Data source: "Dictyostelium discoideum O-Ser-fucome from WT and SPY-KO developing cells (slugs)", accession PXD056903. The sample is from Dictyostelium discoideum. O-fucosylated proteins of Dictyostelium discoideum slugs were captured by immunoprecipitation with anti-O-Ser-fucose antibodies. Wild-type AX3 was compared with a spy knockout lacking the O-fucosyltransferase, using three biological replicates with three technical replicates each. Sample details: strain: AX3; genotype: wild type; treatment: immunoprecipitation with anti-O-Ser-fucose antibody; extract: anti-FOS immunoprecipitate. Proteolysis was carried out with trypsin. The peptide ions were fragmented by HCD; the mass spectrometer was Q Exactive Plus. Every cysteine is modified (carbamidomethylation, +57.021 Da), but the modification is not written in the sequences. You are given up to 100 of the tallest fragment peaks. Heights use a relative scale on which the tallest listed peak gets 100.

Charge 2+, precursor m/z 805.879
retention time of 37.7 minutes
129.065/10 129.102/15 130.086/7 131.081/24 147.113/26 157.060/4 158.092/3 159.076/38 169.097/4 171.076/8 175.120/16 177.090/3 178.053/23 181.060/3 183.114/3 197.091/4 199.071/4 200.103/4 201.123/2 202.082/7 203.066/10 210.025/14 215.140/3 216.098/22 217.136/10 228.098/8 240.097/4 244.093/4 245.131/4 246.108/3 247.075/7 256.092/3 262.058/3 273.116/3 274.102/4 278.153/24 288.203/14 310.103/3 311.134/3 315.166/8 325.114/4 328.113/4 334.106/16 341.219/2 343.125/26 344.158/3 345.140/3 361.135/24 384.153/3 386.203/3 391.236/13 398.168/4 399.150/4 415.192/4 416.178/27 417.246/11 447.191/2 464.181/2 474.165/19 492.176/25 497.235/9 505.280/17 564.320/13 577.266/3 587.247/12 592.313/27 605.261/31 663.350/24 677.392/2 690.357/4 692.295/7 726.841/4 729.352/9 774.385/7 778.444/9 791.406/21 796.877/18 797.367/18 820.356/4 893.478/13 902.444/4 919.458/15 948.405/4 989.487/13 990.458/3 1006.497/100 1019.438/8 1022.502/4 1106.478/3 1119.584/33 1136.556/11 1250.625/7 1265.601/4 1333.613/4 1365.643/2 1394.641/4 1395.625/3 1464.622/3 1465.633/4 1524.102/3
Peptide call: SASDMISQQASNLMK 0.99
Modified residues: none; Matched intensity: 71%; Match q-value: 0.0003; Species: Dictyostelium discoideum; Measured neutral mass: 1609.743 Da; Order not shown by the fragments: S1-A2
Fragment assignments: y1 = 147.113, y2 = 278.153, y3 = 391.236, y4 = 505.280, y5 = 592.313, y6 = 663.350, y7 = 791.406, y8 = 919.458, y9 = 1006.497, y10 = 1119.584, y11 = 1250.625, y12 = 1365.643, y13++ = 726.841, b2 = 159.076, b3 = 246.108, b4 = 361.135, b5 = 492.176, b6 = 605.261, b7 = 692.295, b8 = 820.356, b9 = 948.405, b10 = 1019.438, b11 = 1106.478, b13 = 1333.613, y1-H2O = 129.102, y1-NH3 = 130.086, y7-NH3 = 774.385, y8-NH3 = 902.444, b3-H2O = 228.098, b4-H2O = 343.125, b5-H2O = 474.165, b6-H2O = 587.247, a2 = 131.081, a5 = 464.181, a6 = 577.266, precursor-H2O++ = 796.877, precursor-NH3++ = 797.367, internal-IS-H2O = 183.114, internal-QA = 200.103, internal-IS = 201.123, internal-SN = 202.082, internal-SD = 203.066, internal-SQ = 216.098, internal-MI-CO = 217.136, internal-MI = 245.131, internal-DM = 247.075, internal-ASD-H2O = 256.092, internal-ASD = 274.102, internal-SNL = 315.166, internal-SDM = 334.106, internal-SQQ = 344.158, internal-ASNL = 386.203, internal-SQQA = 415.192, internal-SDMI = 447.191